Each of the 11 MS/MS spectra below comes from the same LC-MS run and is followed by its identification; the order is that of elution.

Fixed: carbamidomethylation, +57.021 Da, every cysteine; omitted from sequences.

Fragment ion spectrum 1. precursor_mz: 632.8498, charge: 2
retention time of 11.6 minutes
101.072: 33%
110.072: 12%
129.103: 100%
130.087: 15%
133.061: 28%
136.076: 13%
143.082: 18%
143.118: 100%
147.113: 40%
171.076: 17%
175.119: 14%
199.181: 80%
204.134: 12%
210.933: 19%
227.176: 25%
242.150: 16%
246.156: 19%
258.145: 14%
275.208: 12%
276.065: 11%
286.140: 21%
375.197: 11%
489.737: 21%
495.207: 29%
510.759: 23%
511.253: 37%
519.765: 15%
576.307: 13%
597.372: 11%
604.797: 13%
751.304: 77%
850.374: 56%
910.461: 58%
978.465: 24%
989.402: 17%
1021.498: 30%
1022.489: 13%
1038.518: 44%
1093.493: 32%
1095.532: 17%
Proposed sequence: LLQSQEQYKK [0.99]
Explained intensity: 47%; Order not fixed by the main ion series: S4-Y8
Peak identities: 147.113 -> y1 +K | 275.208 -> y2 +K | 910.461 -> y7 | 1038.518 -> y8 +Q | 519.765 -> y8^2 | 576.307 -> y9^2 +L | 227.176 -> b2 +LL | 129.103 -> y1-H2O | 130.087 -> y1-NH3 | 1021.498 -> y8-NH3 | 510.759 -> y8-H2O^2 | 511.253 -> y8-NH3^2 | 199.181 -> a2 | 101.072 -> imm. Q | 136.076 -> imm. Y

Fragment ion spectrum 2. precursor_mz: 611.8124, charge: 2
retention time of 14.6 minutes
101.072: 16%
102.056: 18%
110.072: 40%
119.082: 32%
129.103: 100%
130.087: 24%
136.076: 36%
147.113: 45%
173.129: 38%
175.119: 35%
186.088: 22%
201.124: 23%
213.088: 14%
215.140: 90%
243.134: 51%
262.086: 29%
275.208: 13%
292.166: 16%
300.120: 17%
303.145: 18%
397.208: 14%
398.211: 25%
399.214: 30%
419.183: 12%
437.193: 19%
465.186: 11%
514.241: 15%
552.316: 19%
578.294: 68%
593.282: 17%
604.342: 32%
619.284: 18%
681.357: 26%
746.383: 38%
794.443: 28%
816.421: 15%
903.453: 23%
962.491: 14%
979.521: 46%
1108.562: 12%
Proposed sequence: YRSPDTQSLR [0.90]
Explained intensity: 17%; Order not fixed by the main ion series: Y1-R2, P4-D5, T6-L9
Peak identities: 175.119 -> y1 +R | 604.342 -> y5 | 816.421 -> y7 +PD | 903.453 -> y8 +S | 619.284 -> b5 | 303.145 -> b2-NH3 | 101.072 -> imm. Q | 136.076 -> imm. Y

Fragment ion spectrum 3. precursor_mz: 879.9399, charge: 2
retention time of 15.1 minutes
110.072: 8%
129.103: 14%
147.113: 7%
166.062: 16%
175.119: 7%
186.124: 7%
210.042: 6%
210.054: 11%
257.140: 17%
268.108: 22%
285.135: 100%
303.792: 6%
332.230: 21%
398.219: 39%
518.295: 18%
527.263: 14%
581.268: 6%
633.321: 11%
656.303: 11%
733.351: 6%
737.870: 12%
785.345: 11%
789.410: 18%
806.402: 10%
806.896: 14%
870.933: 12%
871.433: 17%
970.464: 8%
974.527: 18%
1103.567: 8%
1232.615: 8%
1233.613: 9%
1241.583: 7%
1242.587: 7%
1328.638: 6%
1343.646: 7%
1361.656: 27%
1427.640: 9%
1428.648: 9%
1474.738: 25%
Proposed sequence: FHIEEEGKGVDADGKK [0.99]
Explained intensity: 83%; Order not fixed by the main ion series: G7-K8, G9-V10, A12-D13, G14-K15
Peak identities: 147.113 -> y1 +K | 332.230 -> y3 +GK | 518.295 -> y5 +AD | 633.321 -> y6 +D | 789.410 -> y8 +GV | 974.527 -> y10 +GK | 1103.567 -> y11 +E | 1232.615 -> y12 +E | 1361.656 -> y13 +E | 1474.738 -> y14 +I | 737.870 -> y14^2 | 806.402 -> y15^2 +H | 285.135 -> b2 +FH | 398.219 -> b3 +I | 527.263 -> b4 +E | 656.303 -> b5 +E | 785.345 -> b6 +E | 970.464 -> b8 +GK | 1241.583 -> b11 +GVD | 1427.640 -> b13 +AD | 129.103 -> y1-H2O | 1343.646 -> y13-H2O | 257.140 -> a2 | 870.933 -> p-H2O^2 | 871.433 -> p-NH3^2 | 186.124 -> int GK | 110.072 -> imm. H | 1233.613 -> y12 iso1 | 1242.587 -> b11 iso1 | 1428.648 -> b13 iso1

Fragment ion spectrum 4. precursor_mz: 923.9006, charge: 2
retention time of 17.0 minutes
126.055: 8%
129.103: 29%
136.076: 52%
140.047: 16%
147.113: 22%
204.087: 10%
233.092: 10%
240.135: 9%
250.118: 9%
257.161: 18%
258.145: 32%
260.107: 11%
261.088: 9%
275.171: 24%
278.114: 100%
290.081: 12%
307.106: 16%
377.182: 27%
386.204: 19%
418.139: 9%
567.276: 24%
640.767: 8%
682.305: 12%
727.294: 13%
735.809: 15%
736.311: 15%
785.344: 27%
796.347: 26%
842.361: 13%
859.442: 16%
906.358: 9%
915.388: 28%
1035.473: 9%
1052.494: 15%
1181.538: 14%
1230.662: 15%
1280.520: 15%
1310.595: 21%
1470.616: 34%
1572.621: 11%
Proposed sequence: YNVCEEQKNDYEQK [0.99]
Explained intensity: 85%; Order not fixed by the main ion series: Q7-K8, Y11-E12
Peak identities: 147.113 -> y1 +K | 275.171 -> y2 +Q | 567.276 -> y4 +YE | 682.305 -> y5 +D | 796.347 -> y6 +N | 1052.494 -> y8 +QK | 1181.538 -> y9 +E | 1310.595 -> y10 +E | 1470.616 -> y11 +C | 735.809 -> y11^2 | 785.344 -> y12^2 +V | 842.361 -> y13^2 +N | 278.114 -> b2 +YN | 377.182 -> b3 +V | 1280.520 -> b10 | 640.767 -> b10^2 | 1572.621 -> b12 +YE | 129.103 -> y1-H2O | 257.161 -> y2-H2O | 258.145 -> y2-NH3 | 386.204 -> y3-H2O | 1035.473 -> y8-NH3 | 727.294 -> y11-NH3^2 | 260.107 -> b2-H2O | 261.088 -> b2-NH3 | 250.118 -> a2 | 915.388 -> p-NH3^2 | 290.081 -> int CE | 136.076 -> imm. Y | 736.311 -> y11^2 iso1

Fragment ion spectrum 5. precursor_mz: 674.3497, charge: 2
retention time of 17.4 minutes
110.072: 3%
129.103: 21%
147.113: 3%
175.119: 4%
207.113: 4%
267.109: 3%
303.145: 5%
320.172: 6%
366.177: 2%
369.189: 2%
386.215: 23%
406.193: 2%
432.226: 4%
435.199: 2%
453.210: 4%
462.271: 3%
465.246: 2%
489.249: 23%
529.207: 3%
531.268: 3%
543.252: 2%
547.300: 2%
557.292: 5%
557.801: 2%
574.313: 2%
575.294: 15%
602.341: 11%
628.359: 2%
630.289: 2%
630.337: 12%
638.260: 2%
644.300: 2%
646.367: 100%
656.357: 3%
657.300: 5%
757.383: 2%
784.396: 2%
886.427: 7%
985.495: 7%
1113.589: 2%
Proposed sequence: SFKVELTHSGDK [0.90]
Explained intensity: 19%; Order not fixed by the main ion series: S1-F2, S9-D11
Peak identities: 147.113 -> y1 +K | 406.193 -> y4 +SGD | 543.252 -> y5 +H | 644.300 -> y6 +T | 757.383 -> y7 +L | 886.427 -> y8 +E | 985.495 -> y9 +V | 1113.589 -> y10 +K | 462.271 -> b4 | 129.103 -> y1-H2O | 435.199 -> y8-NH3^2 | 207.113 -> a2 | 110.072 -> imm. H

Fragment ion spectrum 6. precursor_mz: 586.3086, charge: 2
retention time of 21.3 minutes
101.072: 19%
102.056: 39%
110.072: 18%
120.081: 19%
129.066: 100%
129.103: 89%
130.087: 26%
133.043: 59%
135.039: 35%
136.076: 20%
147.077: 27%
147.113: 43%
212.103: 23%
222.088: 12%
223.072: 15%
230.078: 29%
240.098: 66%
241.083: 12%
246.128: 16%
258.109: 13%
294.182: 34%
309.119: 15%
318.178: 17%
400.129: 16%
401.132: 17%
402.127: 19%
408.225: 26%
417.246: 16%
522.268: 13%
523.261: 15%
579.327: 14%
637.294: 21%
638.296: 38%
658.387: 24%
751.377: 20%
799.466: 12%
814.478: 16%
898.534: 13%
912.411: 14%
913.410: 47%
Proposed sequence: NDQGVLQVNGK [0.99]
Explained intensity: 26%; Order not fixed by the main ion series: N1-D2, G4-V5, L6-Q7, N9-G10
Peak identities: 147.113 -> y1 +K | 318.178 -> y3 +NG | 417.246 -> y4 +V | 658.387 -> y6 +LQ | 814.478 -> y8 +GV | 230.078 -> b2 +ND | 129.103 -> y1-H2O | 130.087 -> y1-NH3 | 101.072 -> imm. Q

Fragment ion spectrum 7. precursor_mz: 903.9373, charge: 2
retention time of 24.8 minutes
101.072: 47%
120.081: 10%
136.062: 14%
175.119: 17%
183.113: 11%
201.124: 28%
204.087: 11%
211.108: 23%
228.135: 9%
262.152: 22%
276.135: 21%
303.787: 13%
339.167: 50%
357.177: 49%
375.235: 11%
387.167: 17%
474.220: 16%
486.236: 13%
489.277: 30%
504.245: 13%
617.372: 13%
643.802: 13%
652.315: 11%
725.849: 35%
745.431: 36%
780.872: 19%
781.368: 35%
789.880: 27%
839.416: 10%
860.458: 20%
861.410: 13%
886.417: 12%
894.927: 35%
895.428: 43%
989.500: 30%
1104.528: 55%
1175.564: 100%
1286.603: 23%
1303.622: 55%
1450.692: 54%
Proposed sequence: EVQFQADEDQKNLSR [0.99]
Explained intensity: 90%; Order not fixed by the main ion series: none
Peak identities: 175.119 -> y1 +R | 262.152 -> y2 +S | 375.235 -> y3 +L | 489.277 -> y4 +N | 617.372 -> y5 +K | 745.431 -> y6 +Q | 860.458 -> y7 +D | 989.500 -> y8 +E | 1104.528 -> y9 +D | 1175.564 -> y10 +A | 1303.622 -> y11 +Q | 652.315 -> y11^2 | 1450.692 -> y12 +F | 725.849 -> y12^2 | 789.880 -> y13^2 +Q | 839.416 -> y14^2 +V | 357.177 -> b3 +EVQ | 504.245 -> b4 +F | 1286.603 -> y11-NH3 | 643.802 -> y11-NH3^2 | 780.872 -> y13-H2O^2 | 781.368 -> y13-NH3^2 | 211.108 -> b2-H2O | 339.167 -> b3-H2O | 486.236 -> b4-H2O | 201.124 -> a2 | 894.927 -> p-H2O^2 | 895.428 -> p-NH3^2 | 228.135 -> int VQ | 276.135 -> int QF | 101.072 -> imm. Q | 120.081 -> imm. F

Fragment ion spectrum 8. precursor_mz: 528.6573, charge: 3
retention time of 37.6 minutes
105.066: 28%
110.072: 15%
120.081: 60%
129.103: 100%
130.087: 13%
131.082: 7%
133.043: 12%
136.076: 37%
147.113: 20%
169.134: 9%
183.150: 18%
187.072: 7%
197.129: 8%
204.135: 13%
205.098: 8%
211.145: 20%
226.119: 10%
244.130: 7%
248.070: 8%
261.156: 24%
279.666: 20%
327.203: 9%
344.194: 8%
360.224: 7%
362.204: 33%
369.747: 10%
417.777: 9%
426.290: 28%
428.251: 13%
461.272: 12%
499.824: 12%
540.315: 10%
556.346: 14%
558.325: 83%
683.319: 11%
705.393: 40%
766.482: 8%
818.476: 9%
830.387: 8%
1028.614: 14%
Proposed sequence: KGEIKPLIFPVGTGK [0.98]
Explained intensity: 69%; Order not fixed by the main ion series: K1-I4, G12-T13
Peak identities: 147.113 -> y1 +K | 204.135 -> y2 +G | 362.204 -> y4 +GT | 461.272 -> y5 +V | 558.325 -> y6 +P | 279.666 -> y6^2 | 705.393 -> y7 +F | 818.476 -> y8 +I | 1028.614 -> y10 +PL | 428.251 -> b4 | 556.346 -> b5 +K | 327.203 -> b6^2 +P | 766.482 -> b7 +L | 129.103 -> y1-H2O | 130.087 -> y1-NH3 | 344.194 -> y4-H2O | 540.315 -> y6-H2O | 169.134 -> int PV-CO | 183.150 -> int PL-CO | 187.072 -> int GE | 197.129 -> int PV | 211.145 -> int PL | 120.081 -> imm. F

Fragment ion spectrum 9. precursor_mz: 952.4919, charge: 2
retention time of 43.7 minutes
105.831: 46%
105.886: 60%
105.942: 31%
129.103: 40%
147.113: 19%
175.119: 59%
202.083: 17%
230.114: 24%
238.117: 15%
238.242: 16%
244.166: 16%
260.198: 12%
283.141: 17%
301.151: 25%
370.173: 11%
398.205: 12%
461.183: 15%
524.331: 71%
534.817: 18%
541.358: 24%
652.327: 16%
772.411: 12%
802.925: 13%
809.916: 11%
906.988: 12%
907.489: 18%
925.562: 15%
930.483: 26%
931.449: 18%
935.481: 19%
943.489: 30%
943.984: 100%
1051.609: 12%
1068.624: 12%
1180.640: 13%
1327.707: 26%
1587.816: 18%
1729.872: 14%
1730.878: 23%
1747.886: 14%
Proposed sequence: NSVCVFEQNTAIPLRR [0.90]
Explained intensity: 49%; Order not fixed by the main ion series: N1-S2, V5-E7, Q8-I12, P13-R15
Peak identities: 175.119 -> y1 +R | 541.358 -> y4 +PLR | 1068.624 -> y9 | 534.817 -> y9^2 | 202.083 -> b2 +NS | 301.151 -> b3 +V | 461.183 -> b4 +C | 1729.872 -> b15 | 524.331 -> y4-NH3 | 1051.609 -> y9-NH3 | 1180.640 -> y10-NH3 | 1327.707 -> y11-NH3 | 283.141 -> b3-H2O | 943.489 -> p-H2O^2 | 943.984 -> p-NH3^2 | 1730.878 -> b15 iso1

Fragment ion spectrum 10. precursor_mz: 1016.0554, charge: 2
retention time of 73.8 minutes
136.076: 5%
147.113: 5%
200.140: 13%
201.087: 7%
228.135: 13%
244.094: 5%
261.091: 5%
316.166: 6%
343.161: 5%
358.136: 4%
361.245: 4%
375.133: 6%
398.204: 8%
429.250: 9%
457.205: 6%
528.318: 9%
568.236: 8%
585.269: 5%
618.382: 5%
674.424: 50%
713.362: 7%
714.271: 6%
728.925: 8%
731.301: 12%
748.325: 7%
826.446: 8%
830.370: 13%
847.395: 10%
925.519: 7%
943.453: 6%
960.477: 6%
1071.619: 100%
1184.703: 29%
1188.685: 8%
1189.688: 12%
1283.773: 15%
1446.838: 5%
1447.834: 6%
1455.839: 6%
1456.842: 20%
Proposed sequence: NLGGDQYVIPSNVPAFLVK [0.90]
Explained intensity: 77%; Order not fixed by the main ion series: N1-L2, G3-D5, P10-V13, P14-V18
Peak identities: 147.113 -> y1 +K | 674.424 -> y6 | 1071.619 -> y10 | 1184.703 -> y11 +I | 1283.773 -> y12 +V | 1446.838 -> y13 +Y | 228.135 -> b2 +NL | 457.205 -> b5 +GGD | 585.269 -> b6 +Q | 748.325 -> b7 +Y | 847.395 -> b8 +V | 960.477 -> b9 +I | 568.236 -> b6-NH3 | 731.301 -> b7-NH3 | 830.370 -> b8-NH3 | 943.453 -> b9-NH3 | 200.140 -> a2 | 244.094 -> int DQ | 316.166 -> int PAF | 343.161 -> int LGGD | 358.136 -> int GGDQ | 398.204 -> int PSNV | 429.250 -> int PAFL | 528.318 -> int PAFLV | 136.076 -> imm. Y | 1447.834 -> y13 iso1
Another precursor seems to contribute: AEMENPGITQEIVSGILTK, charge 2, m/z 1015.53; its peaks: 201.087 -> b2 | 361.245 -> y3 | 618.382 -> y6 | 1188.685 -> y11 | 1455.839 -> y14

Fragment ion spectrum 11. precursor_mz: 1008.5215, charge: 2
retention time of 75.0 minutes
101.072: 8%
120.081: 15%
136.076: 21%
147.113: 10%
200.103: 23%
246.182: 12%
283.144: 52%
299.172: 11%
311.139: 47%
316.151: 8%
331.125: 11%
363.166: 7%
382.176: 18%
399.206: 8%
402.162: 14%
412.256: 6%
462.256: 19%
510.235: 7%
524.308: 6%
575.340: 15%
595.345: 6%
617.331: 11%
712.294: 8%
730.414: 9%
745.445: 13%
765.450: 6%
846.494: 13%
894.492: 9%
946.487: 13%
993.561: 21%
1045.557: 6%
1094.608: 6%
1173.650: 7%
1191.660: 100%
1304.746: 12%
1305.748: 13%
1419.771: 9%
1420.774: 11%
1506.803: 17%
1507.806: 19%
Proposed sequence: FYAQSDLPTFTGLITDVK [0.99]
Explained intensity: 87%; Order not fixed by the main ion series: F1-Y2, G12-L13, T15-D16
Peak identities: 147.113 -> y1 +K | 246.182 -> y2 +V | 462.256 -> y4 +TD | 575.340 -> y5 +I | 745.445 -> y7 +GL | 846.494 -> y8 +T | 993.561 -> y9 +F | 1094.608 -> y10 +T | 1191.660 -> y11 +P | 1304.746 -> y12 +L | 1419.771 -> y13 +D | 1506.803 -> y14 +S | 311.139 -> b2 +FY | 382.176 -> b3 +A | 510.235 -> b4 +Q | 712.294 -> b6 +SD | 1173.650 -> y11-H2O | 283.144 -> a2 | 200.103 -> int AQ | 316.151 -> int SDL | 331.125 -> int QSD | 363.166 -> int YAQ | 402.162 -> int AQSD | 617.331 -> int PTFTGL | 101.072 -> imm. Q | 120.081 -> imm. F | 136.076 -> imm. Y | 1305.748 -> y12 iso1 | 1420.774 -> y13 iso1 | 1507.806 -> y14 iso1

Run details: The sample comes from Actinia fragacea. Proteome survey of the sea anemone Actinia fragacea, comparing the venomous nematocyst extract with four tissues (acrorhagi, tentacles, mesenteric filaments, column) and mucus secretion. Nematocysts were isolated from pooled tentacles of specimen batches, and tissues and mucus were dissected from three specimens, to catalogue toxins, antimicrobial peptides and other bioactive proteins. The sample: extract: SDT buffer protein extract, trypsin digest. Digestion was done with trypsin. The instrument was Q Exactive HF, and the fragmentation method was HCD.